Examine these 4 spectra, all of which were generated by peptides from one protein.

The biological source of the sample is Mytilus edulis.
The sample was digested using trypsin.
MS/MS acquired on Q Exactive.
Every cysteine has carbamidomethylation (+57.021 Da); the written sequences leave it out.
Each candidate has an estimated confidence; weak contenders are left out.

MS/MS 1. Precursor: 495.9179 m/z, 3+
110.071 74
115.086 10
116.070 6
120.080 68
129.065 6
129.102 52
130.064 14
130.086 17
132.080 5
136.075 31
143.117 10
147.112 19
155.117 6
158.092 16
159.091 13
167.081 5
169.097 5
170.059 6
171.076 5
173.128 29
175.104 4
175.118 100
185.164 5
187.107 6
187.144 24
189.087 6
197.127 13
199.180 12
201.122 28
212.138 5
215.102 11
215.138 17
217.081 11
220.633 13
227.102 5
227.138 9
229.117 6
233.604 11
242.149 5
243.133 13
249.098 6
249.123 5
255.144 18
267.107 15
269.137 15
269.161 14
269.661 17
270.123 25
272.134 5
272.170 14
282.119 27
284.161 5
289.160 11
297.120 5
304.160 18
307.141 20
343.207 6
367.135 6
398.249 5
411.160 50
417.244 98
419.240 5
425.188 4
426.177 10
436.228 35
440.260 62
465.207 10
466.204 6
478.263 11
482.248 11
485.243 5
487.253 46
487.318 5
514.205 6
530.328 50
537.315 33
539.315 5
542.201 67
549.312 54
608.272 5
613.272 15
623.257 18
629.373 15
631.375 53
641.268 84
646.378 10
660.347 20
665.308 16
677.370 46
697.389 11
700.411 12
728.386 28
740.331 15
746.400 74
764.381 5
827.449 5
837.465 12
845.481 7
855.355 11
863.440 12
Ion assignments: y(1) +R 175.12; y(2) +E 304.16; y(3) +L 417.24; y(4) +L 530.33; y(5) +T 631.38; y(6) +D 746.40; b(3) +SGH 282.12; b(4) +E 411.16; b(5) +M 542.20; b(6) +V 641.27; b(7) +V 740.33; y(1)-NH3 158.09; y(6)-H2O 728.39; b(6)-H2O 623.26; a(5) 514.21; a(6) 613.27; internal VD-CO 187.11; internal TL-CO 187.14; internal DT-CO 189.09; internal TL-H2O 197.13; internal VD 215.10; internal TL 215.14; internal DT 217.08; internal LE 243.13; internal HE-H2O 249.10; internal HE 267.11; immonium H 110.07
Top hit: SGHEMVVDTLLER
Conf.: 99%

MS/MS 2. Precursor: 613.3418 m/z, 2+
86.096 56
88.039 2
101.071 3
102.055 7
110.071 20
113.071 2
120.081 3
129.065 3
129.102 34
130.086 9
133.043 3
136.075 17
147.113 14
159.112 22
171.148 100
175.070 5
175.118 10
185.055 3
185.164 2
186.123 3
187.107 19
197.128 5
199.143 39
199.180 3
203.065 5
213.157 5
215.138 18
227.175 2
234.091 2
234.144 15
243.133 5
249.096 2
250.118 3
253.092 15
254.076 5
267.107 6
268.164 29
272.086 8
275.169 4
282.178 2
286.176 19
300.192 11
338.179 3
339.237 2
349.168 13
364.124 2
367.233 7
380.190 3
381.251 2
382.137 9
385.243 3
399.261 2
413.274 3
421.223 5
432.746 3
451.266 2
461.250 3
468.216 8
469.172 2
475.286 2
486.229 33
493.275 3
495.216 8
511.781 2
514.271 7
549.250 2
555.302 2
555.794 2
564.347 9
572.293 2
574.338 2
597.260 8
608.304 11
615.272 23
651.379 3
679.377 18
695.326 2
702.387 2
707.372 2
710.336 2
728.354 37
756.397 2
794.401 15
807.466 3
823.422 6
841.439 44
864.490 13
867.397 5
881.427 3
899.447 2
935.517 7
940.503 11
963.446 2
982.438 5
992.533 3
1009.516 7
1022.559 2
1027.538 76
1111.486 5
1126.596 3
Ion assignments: y(1) +K 147.11; y(2) +S 234.14; y(3) +D 349.17; y(4) +H 486.23; y(5) +E 615.27; y(6) +L 728.35; y(7) +L 841.44; y(7)++ 421.22; y(8) +V 940.50; y(9) +S 1027.54; y(9)++ 514.27; y(10) +V 1126.60; b(2) +VV 199.14; b(3) +S 286.18; b(4) +V 385.24; b(9) 992.53; y(1)-H2O 129.10; y(1)-NH3 130.09; y(4)-H2O 468.22; y(5)-H2O 597.26; y(7)-H2O 823.42; b(3)-H2O 268.16; b(4)-H2O 367.23; a(2) 171.15; internal VS-CO 159.11; internal DS-CO 175.07; internal DS-H2O 185.06; internal VL-CO 185.16; internal VS 187.11; internal LL-CO 199.18; internal DS 203.07; internal VL 213.16; internal LE-CO 215.14; internal LL 227.18; internal LE 243.13; internal EH-H2O 249.10; internal HD 253.09; internal EH 267.11; internal SVL-H2O 282.18; internal SVL 300.19; internal EHD-H2O 364.12; internal LEH 380.19; internal EHD 382.14; internal VSVL 399.26; internal SVLL 413.27; internal LLEH 493.28; internal LEHD 495.22; immonium L/I 86.10; immonium D 88.04; immonium E 102.06; immonium H 110.07
Top hit: VVSVLLEHDSK
Conf.: 99%

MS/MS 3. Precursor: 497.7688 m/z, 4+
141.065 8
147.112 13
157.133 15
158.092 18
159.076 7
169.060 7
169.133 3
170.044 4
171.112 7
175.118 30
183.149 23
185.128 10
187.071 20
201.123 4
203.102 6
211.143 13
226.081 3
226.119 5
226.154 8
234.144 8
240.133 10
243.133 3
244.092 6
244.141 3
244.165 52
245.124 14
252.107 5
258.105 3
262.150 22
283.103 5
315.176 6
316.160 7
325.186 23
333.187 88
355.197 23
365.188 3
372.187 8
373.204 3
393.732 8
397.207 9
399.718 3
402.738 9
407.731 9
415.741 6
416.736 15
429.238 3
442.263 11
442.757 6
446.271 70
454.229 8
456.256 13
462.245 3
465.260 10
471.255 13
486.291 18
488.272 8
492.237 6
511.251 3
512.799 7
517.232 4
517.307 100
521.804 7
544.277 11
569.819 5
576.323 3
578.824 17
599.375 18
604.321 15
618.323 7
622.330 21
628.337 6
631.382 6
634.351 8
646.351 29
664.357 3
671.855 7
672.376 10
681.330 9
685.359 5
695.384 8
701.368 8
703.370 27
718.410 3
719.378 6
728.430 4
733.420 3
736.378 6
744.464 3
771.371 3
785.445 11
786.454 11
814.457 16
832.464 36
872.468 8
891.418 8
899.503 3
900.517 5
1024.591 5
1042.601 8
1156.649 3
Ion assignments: y(1) +R 175.12; y(2) +S 262.15; y(3) +A 333.19; y(4) +L 446.27; y(5) +A 517.31; y(6) +E 646.35; y(7) +G 703.37; b(5) 622.33; b(6) +P 719.38; b(7) +L 832.46; b(7)++ 416.74; b(8)++ +P 465.26; b(9) +L 1042.60; b(9)++ 521.80; b(10) +N 1156.65; b(10)++ 578.82; b(11)+++ +E 429.24; b(12)++ +G 671.86; b(13)++ +E 736.38; y(1)-NH3 158.09; y(2)-H2O 244.14; y(2)-NH3 245.12; y(3)-H2O 315.18; y(3)-NH3 316.16; y(6)-H2O 628.34; y(7)-H2O 685.36; b(2)-H2O 240.13; b(5)-H2O 604.32; b(6)-H2O 701.37; b(7)-H2O 814.46; b(7)-H2O++ 407.73; b(8)-H2O++ 456.26; b(9)-H2O 1024.59; b(9)-H2O++ 512.80; b(10)-H2O++ 569.82; internal AS-H2O 141.07; internal AL-CO 157.13; internal AS 159.08; internal EG-H2O 169.06; internal PL-CO 183.15; internal AL 185.13; internal EG 187.07; internal PL 211.14; internal NE-H2O 226.08; internal NE 244.09; internal NH 252.11; internal GEA 258.11; internal PLN 325.19; internal PLNE 454.23; internal LNHP 462.25; internal PLNEG 511.25
Top hit: EKLNHPLPLNEGEALASR
Conf.: 99%

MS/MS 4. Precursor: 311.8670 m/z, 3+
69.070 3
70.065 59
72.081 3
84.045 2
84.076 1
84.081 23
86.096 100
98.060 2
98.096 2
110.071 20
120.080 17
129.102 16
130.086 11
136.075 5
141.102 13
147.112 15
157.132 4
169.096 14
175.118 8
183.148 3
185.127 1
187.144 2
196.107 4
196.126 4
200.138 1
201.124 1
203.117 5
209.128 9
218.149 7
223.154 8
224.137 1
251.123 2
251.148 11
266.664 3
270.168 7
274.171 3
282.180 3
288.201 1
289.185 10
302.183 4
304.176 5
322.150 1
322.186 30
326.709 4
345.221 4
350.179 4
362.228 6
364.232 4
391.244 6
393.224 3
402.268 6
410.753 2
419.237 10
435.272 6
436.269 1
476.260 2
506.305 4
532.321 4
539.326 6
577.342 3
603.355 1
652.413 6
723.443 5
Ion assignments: y(1) +K 147.11; y(2) +A 218.15; y(3) +A 289.19; y(4) +I 402.27; y(5) +H 539.33; y(5)++ 270.17; y(6) +L 652.41; y(6)++ 326.71; y(7) +A 723.44; y(7)++ 362.23; y(8)++ +P 410.75; y(8)+++ 274.17; b(3) +LPA 282.18; b(5) +LH 532.32; b(5)++ 266.66; y(1)-H2O 129.10; y(1)-NH3 130.09; y(2)-H2O 200.14; y(2)-NH3 201.12; a(2) 183.15; internal PA-CO 141.10; internal AL-CO 157.13; internal PA 169.10; internal AL 185.13; internal LH-CO 223.15; internal LH 251.15; internal ALH 322.19; internal LHI 364.23; internal HIAA 393.22; internal PALH 419.24; internal ALHI 435.27; internal PALHIA 603.36; immonium P 70.07; immonium K-NH3 84.08; immonium L/I 86.10; immonium H 110.07
Top hit: LPALHIAAK
Conf.: 99%

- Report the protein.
  ANK (MEDL_67026, A0A8S3VL63).

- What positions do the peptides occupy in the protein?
  VVSVLLEHDSK (171-181), LPALHIAAK (186-194), SGHEMVVDTLLER (305-317), EKLNHPLPLNEGEALASR (1244-1261).

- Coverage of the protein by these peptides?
  The protein has 1274 residues and they cover 51 of them (4%).